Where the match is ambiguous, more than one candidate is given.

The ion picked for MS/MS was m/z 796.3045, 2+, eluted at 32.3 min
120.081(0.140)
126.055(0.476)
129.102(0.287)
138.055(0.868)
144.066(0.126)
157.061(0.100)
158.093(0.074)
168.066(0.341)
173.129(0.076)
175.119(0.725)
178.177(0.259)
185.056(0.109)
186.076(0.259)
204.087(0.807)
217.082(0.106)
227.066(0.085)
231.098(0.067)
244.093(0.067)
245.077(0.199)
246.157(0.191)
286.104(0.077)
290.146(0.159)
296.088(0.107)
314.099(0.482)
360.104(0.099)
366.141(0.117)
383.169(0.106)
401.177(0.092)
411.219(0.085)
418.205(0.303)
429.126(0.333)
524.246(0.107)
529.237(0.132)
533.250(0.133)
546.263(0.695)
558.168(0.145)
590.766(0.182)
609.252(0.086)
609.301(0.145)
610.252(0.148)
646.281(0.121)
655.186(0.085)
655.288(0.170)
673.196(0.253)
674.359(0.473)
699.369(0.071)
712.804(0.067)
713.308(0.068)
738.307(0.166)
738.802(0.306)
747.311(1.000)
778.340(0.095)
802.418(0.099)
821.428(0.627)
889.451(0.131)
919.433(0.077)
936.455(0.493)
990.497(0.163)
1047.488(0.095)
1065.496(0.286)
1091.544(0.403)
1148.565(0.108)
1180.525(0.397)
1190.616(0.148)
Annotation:
ion	m/z
y1 +R	175.119
y2 +D	290.146
y3 +Q	418.205
y4 +Q	546.263
y5 +K	674.359
y6 +F	821.428
y6^2	411.219
y7 +D	936.455
y8 +E	1065.496
y8^2	533.250
y9 +D	1180.525
y9^2	590.766
y10^2 +E	655.288
y11^2 +D	712.804
y1-NH3	158.093
y3-NH3	401.177
y4-NH3	529.237
y7-NH3	919.433
y8-H2O	1047.488
y8-H2O^2	524.246
y10-H2O^2	646.281
b2-H3PO4	185.056
b3-H3PO4	314.099
b4-H3PO4	429.126
b5-H3PO4	558.168
b6-H3PO4	673.196
precursor-H3PO4^2	747.311
internal-DE-CO	217.082
internal-DE-H2O	227.066
internal-QD	244.093
internal-DE	245.077
internal-DED	360.104
immonium F	120.081
y11^2+i	713.308
Ranked matches:
* S(+79.97)DEDEDFKQQDR | 99%
PTMs: phosphorylation on S1
Formula: C60H91N18O31P
Calculated monoisotopic mass: 1590.5835 Da
Intensity explained: 57%
Backbone bonds with an ion: 11 of 11
Peptide ends: one end was not made by the enzyme
Order not shown by the fragments: none

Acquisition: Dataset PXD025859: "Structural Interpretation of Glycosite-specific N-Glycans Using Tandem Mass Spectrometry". Recorded for this sample: organism: Mus musculus; material: brain; treatment: sialidase. The sample was digested using trypsin. Instrument: Orbitrap Fusion Lumos, HCD.